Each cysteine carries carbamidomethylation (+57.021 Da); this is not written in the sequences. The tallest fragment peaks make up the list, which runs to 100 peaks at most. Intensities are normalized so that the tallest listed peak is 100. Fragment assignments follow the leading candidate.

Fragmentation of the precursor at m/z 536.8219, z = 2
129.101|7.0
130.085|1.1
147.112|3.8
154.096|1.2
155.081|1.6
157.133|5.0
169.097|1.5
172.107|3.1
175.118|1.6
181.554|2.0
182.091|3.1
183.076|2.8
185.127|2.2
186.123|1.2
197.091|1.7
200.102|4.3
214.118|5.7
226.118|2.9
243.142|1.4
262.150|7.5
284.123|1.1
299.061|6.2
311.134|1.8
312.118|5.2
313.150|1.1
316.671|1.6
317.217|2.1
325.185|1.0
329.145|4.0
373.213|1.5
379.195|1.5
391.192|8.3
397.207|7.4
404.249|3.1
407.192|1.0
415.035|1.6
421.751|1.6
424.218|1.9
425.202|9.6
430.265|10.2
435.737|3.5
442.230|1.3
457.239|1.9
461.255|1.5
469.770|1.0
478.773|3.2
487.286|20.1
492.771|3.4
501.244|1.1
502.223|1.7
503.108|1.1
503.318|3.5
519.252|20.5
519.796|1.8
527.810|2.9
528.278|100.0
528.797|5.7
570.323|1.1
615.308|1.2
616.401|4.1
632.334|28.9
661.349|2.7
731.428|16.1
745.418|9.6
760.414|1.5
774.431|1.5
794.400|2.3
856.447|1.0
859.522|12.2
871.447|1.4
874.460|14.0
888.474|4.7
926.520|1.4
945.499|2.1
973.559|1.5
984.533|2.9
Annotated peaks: 487.29 (y9^2), 731.43 (y7), 859.52 (y8), 430.27 (y8^2), 129.10 (y1-H2O), 214.12 (b2), 616.40 (y6), 147.11 (y1), 503.32 (y5), 478.77 (y9-NH3^2), 404.25 (y4), 527.81 (prec-H2O^2), 317.22 (y3), 457.24 (b4), 197.09 (b2-NH3), 421.75 (y8-NH3^2), 973.56 (y9), 926.52 (b9), 186.12 (a2), 570.32 (b5), 130.09 (y1-NH3), 325.19 (b3-NH3)
Best match: VNKDIVSGLK
Conf.: 0.99
Formula: C47H85N13O15
Backbone bonds with an ion: 8 of 9
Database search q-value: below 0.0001
From protein: Rho GDP-dissociation inhibitor 2 (Arhgdib, Q61599)
Neutral mass: 1071.629 Da
Residues the ladder does not order: G8-L9

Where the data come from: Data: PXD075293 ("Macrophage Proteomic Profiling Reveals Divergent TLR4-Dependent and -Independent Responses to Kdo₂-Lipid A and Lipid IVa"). The sample under study is from Mus musculus. Conditions of this sample: strain: immortalized bone-marrow-derived macrophages (iBMDM); material: cells; genotype: wild type; treatment: Pam3CSK4 priming then transfected Kdo2-lipid A (double stimulation); time: 6 h priming then 24 h transfection. Digest: trypsin. Recorded with HCD fragmentation (instrument: LTQ Orbitrap Elite).